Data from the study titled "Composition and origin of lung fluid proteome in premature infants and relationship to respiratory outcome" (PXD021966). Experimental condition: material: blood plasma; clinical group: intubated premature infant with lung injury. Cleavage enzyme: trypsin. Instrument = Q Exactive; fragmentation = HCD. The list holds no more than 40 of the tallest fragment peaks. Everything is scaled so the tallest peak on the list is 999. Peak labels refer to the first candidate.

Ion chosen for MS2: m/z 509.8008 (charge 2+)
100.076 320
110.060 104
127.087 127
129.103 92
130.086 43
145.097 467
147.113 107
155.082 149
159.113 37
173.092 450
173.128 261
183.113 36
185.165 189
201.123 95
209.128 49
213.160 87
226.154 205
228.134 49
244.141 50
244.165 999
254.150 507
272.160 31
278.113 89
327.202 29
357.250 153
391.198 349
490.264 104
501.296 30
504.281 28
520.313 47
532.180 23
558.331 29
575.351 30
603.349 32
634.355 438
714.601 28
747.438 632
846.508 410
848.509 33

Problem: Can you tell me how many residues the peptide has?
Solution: It has 9 residues.

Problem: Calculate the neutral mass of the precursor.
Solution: With 1.00728 as the proton mass, (m/z − 1.00728) × 2 = 1017.587 Da.

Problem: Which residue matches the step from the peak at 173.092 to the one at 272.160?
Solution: With a residue mass of 99.068, valine (V) matches the gap of 99.068.

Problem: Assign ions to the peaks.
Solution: [(129.10, "y_1-H2O"), (130.09, "y_1-NH3"), (145.10, "a_2"), (147.11, "y_1"), (155.08, "b_2-H2O"), (173.09, "b_2"), (173.13, "int TV-CO"), (183.11, "int TV-H2O"), (185.17, "int VL-CO"), (201.12, "int TV"), (213.16, "int VL"), (226.15, "y_2-H2O"), (228.13, "int LN"), (244.17, "y_2"), (254.15, "b_3-H2O"), (272.16, "b_3"), (278.11, "int NY"), (327.20, "int VLN"), (357.25, "y_3"), (391.20, "int LNY"), (490.26, "int VLNY"), (504.28, "int LNYL"), (520.31, "y_4"), (634.36, "y_5"), (747.44, "y_6"), (846.51, "y_7")]

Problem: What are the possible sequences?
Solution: ATVLNYLPK (confident, 99%)

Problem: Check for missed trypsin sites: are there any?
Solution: No missed sites.

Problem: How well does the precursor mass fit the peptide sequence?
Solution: Theoretical m/z = 509.8002, thus error = +1.1 ppm.